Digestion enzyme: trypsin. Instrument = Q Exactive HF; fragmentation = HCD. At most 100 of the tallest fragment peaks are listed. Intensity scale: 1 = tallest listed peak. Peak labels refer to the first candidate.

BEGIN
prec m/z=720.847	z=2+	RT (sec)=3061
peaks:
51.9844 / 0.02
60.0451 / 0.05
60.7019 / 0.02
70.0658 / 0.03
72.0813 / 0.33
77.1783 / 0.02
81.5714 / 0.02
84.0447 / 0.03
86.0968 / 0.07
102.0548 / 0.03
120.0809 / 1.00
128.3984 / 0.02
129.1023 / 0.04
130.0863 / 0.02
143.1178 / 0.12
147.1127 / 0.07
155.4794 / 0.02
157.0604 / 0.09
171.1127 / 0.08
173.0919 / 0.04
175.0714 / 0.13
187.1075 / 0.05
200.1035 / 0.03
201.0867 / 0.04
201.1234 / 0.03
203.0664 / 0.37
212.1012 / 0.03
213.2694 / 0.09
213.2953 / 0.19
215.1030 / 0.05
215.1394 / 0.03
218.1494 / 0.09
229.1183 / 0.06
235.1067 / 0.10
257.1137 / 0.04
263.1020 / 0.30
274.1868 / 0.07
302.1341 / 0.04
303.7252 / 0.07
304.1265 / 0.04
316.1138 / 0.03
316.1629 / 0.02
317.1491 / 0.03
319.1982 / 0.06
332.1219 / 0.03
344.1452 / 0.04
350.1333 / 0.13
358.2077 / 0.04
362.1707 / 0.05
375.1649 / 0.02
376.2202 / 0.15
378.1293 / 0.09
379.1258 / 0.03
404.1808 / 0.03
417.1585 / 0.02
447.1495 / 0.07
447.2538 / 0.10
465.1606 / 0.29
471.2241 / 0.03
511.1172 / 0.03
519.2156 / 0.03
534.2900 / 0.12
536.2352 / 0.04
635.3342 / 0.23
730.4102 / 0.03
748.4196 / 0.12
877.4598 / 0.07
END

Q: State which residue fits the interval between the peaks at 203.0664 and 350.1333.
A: Measured gap 147.0669 versus residue mass 147.0684: a match to phenylalanine (F).

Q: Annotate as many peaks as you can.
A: 147.1127 -> y1 | 218.1494 -> y2 | 319.1982 -> y3 | 376.2202 -> y4 | 447.2538 -> y5 | 534.2900 -> y6 | 635.3342 -> y7 | 748.4196 -> y8 | 877.4598 -> y9 | 203.0664 -> b2 | 350.1333 -> b3 | 465.1606 -> b4 | 129.1023 -> y1-H2O | 130.0863 -> y1-NH3 | 201.1234 -> y2-NH3 | 358.2077 -> y4-H2O | 730.4102 -> y8-H2O | 332.1219 -> b3-H2O | 447.1495 -> b4-H2O | 60.0451 -> a1 | 175.0714 -> a2 | 173.0919 -> int. TA | 187.1075 -> int. DV-CO | 215.1030 -> int. DV | 215.1394 -> int. LT | 229.1183 -> int. VE | 235.1067 -> int. DF-CO | 263.1020 -> int. DF | 344.1452 -> int. DVE | 362.1707 -> int. FDV | 378.1293 -> int. DFD | 72.0813 -> imm(V) | 84.0447 -> imm(E-H2O) | 86.0968 -> imm(L/I) | 102.0548 -> imm(E) | 120.0809 -> imm(F)

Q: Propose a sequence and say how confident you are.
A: SDFDVELTSAGTAK
Conf.: high

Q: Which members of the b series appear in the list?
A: b2, b3 and b4.

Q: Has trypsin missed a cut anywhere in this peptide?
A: Count: 0.

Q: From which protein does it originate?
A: Large ribosomal subunit protein bL12 (rplL, A0A3F3H2B6), residues 54 to 67.

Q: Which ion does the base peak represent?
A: For m/z 120.0809, the assignment is imm(F): the immonium ion of phenylalanine.